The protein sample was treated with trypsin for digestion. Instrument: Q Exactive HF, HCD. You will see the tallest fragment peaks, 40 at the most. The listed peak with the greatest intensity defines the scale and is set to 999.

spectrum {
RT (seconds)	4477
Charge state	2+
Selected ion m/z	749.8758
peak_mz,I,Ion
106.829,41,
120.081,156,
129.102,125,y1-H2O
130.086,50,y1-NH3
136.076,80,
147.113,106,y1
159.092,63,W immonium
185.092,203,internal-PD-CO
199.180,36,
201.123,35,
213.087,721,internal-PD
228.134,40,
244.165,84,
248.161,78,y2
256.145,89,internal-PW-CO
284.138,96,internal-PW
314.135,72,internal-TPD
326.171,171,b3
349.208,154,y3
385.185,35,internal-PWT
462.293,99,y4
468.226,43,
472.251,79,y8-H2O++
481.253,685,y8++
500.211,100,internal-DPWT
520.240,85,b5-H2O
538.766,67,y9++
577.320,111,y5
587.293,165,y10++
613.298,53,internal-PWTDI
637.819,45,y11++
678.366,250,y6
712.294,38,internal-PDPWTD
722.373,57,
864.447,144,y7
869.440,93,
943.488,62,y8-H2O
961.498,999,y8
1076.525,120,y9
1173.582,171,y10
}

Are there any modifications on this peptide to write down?
Yes, it carries cyclisation to pyroglutamate on the N-terminus.

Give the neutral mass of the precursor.
Taking the proton mass 1.00728 off the m/z and then multiplying by 2 gives 1497.737 Da.

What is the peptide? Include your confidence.
[Gln->pyro-Glu]-QLTPDPWTDITTK
Chance of being right: 0.99

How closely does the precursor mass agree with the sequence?
Expected m/z 749.8748; deviation +1.3 ppm.

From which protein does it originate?
Small ribosomal subunit protein bS1 (SAMN05192540_0069, A0A1H4J1W1, Maribacter dokdonensis), residues 393 to 405; number of other genes with the same peptide: 1.